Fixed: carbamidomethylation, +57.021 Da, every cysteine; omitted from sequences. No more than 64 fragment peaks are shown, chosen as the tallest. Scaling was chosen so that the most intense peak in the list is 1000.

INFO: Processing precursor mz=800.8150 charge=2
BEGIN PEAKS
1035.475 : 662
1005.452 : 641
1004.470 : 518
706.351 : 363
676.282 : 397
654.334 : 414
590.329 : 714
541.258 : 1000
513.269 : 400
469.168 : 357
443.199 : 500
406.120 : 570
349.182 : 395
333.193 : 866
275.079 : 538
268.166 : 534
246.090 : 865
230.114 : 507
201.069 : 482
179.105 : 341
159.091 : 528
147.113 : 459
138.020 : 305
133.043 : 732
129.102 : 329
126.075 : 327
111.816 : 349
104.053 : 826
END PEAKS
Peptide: MNCCSQDDSGIWK
ID confidence: 0.99
Alternative assignments: n/a
Modifications: only the fixed ones | Calculated mass: 1599.6116 Da | Mass error: +2.4 ppm | Explained intensity: 44% | Bonds covered: 6 of 12 | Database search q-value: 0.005 | Protein match: Iron permease, FTR1-like protein (FTR1, A9U3F7) | Position in protein: 241-253 | Precursor neutral mass: 1599.615 Da | Residues the ladder does not order: M1-N2, S5-D8, S9-I11
Matched peaks:
104.053	immonium M
129.102	y1-H2O
133.043	immonium C(cam)
147.113	y1
159.091	immonium W
246.090	b2
333.193	y2
406.120	b3
590.329	y5
1035.475	y9

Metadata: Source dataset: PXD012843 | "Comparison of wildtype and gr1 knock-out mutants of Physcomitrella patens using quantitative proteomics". Species: Physcomitrium patens. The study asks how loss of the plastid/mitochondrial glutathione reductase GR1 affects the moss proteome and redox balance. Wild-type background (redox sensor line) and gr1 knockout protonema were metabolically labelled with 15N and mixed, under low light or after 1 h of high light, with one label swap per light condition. Recorded for this sample: material: protonema; treatment: high light; time: 1 h; mixed genotypes: wild type background (plastid roGFP2 sensor line) and gr1 knockout. Proteins were proteolysed with trypsin. For these measurements the instrument was Q Exactive and fragmentation was done by HCD.